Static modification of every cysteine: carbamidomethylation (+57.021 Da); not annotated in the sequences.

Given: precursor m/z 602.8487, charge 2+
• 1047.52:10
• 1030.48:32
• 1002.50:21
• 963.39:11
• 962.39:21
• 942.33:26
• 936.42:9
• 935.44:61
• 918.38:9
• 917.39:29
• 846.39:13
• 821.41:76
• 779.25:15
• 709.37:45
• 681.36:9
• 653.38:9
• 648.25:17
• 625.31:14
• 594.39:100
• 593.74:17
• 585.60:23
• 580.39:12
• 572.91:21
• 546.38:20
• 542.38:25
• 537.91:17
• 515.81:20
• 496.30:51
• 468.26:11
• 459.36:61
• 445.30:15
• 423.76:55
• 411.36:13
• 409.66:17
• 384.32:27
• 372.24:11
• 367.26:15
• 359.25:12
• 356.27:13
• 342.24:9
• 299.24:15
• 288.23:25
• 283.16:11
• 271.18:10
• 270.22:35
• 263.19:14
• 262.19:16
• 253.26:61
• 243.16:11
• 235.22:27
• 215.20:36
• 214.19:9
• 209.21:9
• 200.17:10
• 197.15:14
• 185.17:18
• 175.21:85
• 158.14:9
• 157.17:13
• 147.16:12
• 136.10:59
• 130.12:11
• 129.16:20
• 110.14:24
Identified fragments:
175.21 → y1+ +R
288.23 → y2+ +L
359.25 → y3+ +A
496.30 → y4+ +H
625.31 → y5+ +E
821.41 → y7+ +PV
411.36 → y7++
935.44 → y8+ +N
468.26 → y8++
546.38 → y9++ +R
270.22 → b2+ +IR
384.32 → b3+ +N
580.39 → b5+ +PV
709.37 → b6+ +E
846.39 → b7+ +H
423.76 → b7++
917.39 → b8+ +A
1030.48 → b9+ +L
157.17 → y1-H2O+
342.24 → y3-NH3+
253.26 → b2-NH3+
367.26 → b3-NH3+
356.27 → a3+
459.36 → b8++ or y8-H2O++
593.74 → precursor-H2O++
110.14 → Imm-H
918.38 → b8+ 13C
936.42 → y8+ 13C
Best candidate: IRNPVEHALR (near certain, 99%)
Modified residues: none
Elemental formula: C52H89N19O14
Calculated mass: 1203.6836 Da
Precursor mass error: -0.7 ppm
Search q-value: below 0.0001
Protein's organism: Salmonella phage
Precursor neutral mass: 1203.683 Da
Residues the ladder does not order: P4-V5

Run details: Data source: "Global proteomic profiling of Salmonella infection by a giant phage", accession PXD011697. The sample was taken from Salmonella phage SPN3US. Sample conditions: material: cells; medium: M9CA medium with glucose. The protein sample was treated with trypsin for digestion. MS instrument: Orbitrap Fusion Lumos. Fragment m/z values are accurate only to about 0.5.